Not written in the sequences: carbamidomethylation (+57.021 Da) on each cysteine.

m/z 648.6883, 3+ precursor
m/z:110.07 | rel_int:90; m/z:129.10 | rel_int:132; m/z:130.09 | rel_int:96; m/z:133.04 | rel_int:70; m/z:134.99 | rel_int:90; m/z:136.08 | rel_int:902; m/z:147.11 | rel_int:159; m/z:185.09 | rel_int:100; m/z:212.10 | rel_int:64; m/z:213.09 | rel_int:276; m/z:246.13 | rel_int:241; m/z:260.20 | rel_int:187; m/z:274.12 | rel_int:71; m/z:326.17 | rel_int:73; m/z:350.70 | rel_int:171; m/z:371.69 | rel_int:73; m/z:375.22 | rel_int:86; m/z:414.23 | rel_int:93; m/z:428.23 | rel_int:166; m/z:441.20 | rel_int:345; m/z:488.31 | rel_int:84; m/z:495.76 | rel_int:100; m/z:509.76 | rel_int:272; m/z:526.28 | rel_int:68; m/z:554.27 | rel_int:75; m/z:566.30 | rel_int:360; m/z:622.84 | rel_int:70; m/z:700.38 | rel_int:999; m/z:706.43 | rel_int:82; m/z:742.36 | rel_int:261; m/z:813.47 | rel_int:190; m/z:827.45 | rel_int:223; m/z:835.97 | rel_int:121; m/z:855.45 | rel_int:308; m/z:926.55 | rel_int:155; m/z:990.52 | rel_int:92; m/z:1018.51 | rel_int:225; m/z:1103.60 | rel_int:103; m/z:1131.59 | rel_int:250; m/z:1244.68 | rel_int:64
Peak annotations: 147.11 (y1 +K), 260.20 (y2 +L), 375.22 (y3 +D), 700.38 (y6 +PDI), 350.70 (y6²⁺), 813.47 (y7 +I), 926.55 (y8 +L), 835.97 (y14²⁺), 274.12 (b2 +CL), 742.36 (b6), 371.69 (b6²⁺), 855.45 (b7 +I), 428.23 (b7²⁺), 1018.51 (b8 +Y), 509.76 (b8²⁺), 1131.59 (b9 +L), 566.30 (b9²⁺), 1244.68 (b10 +I), 622.84 (b10²⁺), 129.10 (y1-H2O), 130.09 (y1-NH3), 133.04 (a1), 246.13 (a2), 827.45 (a7), 990.52 (a8), 1103.60 (a9), 185.09 (internal PD-CO), 212.10 (internal PN), 213.09 (internal PD), 326.17 (internal IPD), 441.20 (internal PDID), 136.08 (immonium Y)
Candidate: CLTRPNIYLIPDIDLK [99%]
Mods: only the fixed ones; Elemental formula: C88H146N22O25S; Mass error: -6.1 ppm; Explained intensity: 91%; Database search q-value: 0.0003; Order not fixed by the main ion series: C1-L2, T3-N6, P11-I13

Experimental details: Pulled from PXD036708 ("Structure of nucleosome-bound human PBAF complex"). The material is from Homo sapiens. Experimental condition: strain: Expi293F; material: purified recombinant PBAF complex bound to acetylated nucleosome; treatment: DSS cross-linking with ADP-BeF3. The proteins had been digested by trypsin. Recorded with HCD fragmentation (instrument: Q Exactive).